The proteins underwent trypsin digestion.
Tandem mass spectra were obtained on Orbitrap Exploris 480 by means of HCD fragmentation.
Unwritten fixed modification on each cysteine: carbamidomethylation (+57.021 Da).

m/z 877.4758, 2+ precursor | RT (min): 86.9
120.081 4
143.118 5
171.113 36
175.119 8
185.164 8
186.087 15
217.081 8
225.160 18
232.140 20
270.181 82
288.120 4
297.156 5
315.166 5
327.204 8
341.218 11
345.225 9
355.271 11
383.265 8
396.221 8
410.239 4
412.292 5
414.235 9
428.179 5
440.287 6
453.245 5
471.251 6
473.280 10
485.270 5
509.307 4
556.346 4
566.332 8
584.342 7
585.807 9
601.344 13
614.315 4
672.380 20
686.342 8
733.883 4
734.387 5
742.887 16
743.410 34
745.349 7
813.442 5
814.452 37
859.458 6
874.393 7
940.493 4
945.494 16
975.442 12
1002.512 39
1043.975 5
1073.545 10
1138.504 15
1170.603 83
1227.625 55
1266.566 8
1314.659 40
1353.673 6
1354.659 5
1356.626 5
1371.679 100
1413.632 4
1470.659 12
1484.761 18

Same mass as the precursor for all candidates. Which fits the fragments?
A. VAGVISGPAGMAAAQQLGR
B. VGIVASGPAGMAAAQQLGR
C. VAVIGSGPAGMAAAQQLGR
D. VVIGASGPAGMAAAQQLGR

Pick C, VAVIGSGPAGMAAAQQLGR. For the b and y ions, the match counts are 21 for A, 22 for B, 26 for C and 19 for D.

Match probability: 99%
Assigned peaks:
a2 143.118
b2 171.113
y1 175.119
y2 232.140
b3 270.181
int IGSG 315.166
int AVIG 341.218
y3 345.225
a4 355.271
b4 383.265
a5 412.292
b5 440.287
y4 473.280
b6-H2O 509.307
a7 556.346
b7-H2O 566.332
b7 584.342
y12(2+) 585.807
y5 601.344
y13(2+) 614.315
y6 672.380
y15(2+) 686.342
y16-H2O(2+) 733.883
y16-H2O(2+) M+1 734.387
y16(2+) 742.887
y7 743.410
y8 814.452
b11 940.493
y9 945.494
y10 1002.512
y11 1073.545
y12 1170.603
y13 1227.625
y14 1314.659
y15-H2O 1353.673
y15-NH3 1354.659
y15 1371.679
y16 1484.761
Apparently also in the isolation window: ANVGFQYTGTFDSGYK/2 at m/z 877.91, with b2 186.087, y8 874.393, y9 975.442, y10 1138.504, y11 1266.566, y12 1413.632, y13 1470.659